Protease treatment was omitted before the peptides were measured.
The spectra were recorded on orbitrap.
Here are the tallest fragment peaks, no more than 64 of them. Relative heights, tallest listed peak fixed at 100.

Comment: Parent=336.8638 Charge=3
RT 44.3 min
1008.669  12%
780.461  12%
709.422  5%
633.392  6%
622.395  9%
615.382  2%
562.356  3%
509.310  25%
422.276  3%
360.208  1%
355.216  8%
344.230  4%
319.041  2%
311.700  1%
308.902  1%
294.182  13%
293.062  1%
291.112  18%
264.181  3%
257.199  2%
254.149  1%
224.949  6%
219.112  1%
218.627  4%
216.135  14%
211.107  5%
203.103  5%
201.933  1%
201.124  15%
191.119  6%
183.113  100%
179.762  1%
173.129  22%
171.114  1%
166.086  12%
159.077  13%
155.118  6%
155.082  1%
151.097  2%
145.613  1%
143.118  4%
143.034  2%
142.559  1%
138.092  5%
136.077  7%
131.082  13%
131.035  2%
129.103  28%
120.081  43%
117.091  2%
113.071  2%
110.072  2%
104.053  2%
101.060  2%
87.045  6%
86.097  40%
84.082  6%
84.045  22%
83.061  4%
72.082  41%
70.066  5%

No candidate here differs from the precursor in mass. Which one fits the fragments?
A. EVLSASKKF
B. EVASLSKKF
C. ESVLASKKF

EVASLSKKF, choice B. For the b and y ions, the match counts are 5 for A, 9 for B and 4 for C.

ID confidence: firm
Identified fragments:
72.08  immonium V
84.05  immonium E-H2O
84.08  immonium K-NH3
86.10  immonium L/I
120.08  immonium F
166.09  y1
201.12  a2
211.11  b2-H2O
294.18  y2
311.70  y5^2+
344.23  internal-SKK
355.22  y6^2+
422.28  y3
509.31  y4
622.40  y5
709.42  y6
780.46  y7